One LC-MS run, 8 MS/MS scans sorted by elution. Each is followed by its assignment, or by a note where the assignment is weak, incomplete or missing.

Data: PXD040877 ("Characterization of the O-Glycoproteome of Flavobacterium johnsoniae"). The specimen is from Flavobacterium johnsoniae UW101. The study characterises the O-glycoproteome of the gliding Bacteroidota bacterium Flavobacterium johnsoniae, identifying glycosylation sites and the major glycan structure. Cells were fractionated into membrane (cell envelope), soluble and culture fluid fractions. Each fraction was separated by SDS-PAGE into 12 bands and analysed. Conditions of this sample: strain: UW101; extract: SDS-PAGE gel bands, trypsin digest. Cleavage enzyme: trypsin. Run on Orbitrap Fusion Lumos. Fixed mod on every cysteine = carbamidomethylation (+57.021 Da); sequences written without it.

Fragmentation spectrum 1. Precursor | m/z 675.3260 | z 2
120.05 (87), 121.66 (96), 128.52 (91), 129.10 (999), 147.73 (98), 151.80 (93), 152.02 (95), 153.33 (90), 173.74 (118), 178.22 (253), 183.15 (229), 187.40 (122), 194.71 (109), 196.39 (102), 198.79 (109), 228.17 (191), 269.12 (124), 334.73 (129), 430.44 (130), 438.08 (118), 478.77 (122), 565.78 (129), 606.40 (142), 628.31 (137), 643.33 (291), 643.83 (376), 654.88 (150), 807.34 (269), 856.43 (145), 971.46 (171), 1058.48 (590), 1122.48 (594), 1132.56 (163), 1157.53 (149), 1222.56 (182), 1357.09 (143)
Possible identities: {"KVSDIDQM[Oxidation]QNR": "60%", "none of these": "40%"}
Fragment matches:
y6: 807.34
y9: 1122.48
b2: 228.17
y5-CH4SO: 628.31
y7-CH4SO: 856.43
y8-CH4SO: 971.46
y9-CH4SO: 1058.48
b10-H2O: 1157.53
prec-CH4SO^2+: 643.33
prec-CH4SO^2+ 13C: 643.83

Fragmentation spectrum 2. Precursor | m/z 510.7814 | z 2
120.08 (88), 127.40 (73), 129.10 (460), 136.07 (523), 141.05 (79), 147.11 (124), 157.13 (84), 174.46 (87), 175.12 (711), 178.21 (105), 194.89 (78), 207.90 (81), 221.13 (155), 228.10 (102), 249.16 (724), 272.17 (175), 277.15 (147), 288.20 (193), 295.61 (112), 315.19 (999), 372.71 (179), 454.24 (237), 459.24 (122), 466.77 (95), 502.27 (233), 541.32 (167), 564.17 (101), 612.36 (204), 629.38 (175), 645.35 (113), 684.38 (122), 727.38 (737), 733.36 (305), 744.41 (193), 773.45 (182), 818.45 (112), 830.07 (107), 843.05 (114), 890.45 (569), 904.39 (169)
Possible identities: {"LYDANRIR": "75%", "none of these": "25%"}
Fragment matches:
y1: 175.12
y2: 288.20
y5: 629.38
y5^2+: 315.19
y6: 744.41
y6^2+: 372.71
y7^2+: 454.24
b2: 277.15
b6: 733.36
y4-NH3: 541.32
y5-NH3: 612.36
y6-NH3: 727.38
y7-NH3: 890.45
a2: 249.16
immonium Y: 136.07

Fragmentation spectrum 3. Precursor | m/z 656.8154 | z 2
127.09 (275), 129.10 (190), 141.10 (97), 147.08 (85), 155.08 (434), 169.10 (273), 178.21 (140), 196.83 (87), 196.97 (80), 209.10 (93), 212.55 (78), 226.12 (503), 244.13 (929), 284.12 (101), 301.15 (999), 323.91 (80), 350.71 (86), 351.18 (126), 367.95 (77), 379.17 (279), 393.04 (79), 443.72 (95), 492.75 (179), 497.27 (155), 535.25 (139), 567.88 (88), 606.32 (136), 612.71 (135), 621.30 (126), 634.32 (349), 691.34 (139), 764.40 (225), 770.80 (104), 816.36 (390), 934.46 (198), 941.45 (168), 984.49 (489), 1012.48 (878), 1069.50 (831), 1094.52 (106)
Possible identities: no confident match

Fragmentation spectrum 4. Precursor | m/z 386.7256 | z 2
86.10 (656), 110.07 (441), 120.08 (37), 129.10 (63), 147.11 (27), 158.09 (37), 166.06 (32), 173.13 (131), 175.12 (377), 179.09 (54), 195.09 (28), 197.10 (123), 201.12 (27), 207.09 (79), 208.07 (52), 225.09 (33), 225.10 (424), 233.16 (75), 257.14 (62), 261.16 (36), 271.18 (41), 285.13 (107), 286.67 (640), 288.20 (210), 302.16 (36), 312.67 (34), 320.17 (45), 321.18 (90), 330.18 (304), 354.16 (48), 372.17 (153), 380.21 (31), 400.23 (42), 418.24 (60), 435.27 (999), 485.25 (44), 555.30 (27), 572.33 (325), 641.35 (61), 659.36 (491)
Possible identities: unassigned

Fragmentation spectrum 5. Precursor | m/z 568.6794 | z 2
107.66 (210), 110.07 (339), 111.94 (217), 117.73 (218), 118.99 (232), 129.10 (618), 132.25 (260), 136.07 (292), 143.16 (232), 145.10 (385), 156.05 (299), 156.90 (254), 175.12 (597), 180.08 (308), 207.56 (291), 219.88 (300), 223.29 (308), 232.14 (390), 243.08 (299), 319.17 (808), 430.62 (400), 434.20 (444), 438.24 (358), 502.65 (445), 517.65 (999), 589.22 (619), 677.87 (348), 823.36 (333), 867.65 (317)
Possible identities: none found

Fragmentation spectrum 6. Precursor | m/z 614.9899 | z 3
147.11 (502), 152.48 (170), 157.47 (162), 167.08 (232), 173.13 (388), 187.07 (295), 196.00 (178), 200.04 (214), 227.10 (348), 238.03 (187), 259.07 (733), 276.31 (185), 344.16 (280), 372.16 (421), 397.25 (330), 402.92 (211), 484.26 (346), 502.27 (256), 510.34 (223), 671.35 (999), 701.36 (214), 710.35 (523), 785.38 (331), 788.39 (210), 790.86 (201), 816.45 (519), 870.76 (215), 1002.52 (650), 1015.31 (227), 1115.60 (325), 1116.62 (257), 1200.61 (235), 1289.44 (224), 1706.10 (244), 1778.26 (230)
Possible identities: {"QM[Oxidation]ILPEIGEGGQDKLAK": "90%"}
Fragment matches:
y1: 147.11
y8: 816.45
y10: 1002.52
y11: 1115.60
y13^2+: 671.35
b4: 502.27
b2-NH3: 259.07
b3-NH3: 372.16
b4-H2O: 484.26
b6-H2O: 710.35
int GE: 187.07
int PE: 227.10

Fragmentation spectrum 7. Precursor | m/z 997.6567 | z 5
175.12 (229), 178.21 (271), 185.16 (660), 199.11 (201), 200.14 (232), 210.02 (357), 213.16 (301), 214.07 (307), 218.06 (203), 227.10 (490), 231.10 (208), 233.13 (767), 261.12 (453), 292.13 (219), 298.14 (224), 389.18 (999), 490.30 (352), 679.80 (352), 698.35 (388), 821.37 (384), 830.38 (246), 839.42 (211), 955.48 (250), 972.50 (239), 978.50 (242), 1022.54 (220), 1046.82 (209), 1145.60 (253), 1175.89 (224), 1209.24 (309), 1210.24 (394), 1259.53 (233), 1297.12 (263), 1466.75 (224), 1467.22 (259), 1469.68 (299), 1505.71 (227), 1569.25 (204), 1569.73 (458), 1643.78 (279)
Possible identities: unidentified

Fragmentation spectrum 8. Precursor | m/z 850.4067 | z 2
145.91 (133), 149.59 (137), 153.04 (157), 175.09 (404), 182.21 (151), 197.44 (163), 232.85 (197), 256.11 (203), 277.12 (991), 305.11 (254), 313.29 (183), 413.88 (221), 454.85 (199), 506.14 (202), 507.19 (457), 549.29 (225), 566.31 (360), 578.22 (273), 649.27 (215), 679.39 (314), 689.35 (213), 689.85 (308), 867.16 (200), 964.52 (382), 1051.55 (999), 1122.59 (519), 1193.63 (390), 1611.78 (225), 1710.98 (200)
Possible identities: no peptide assigned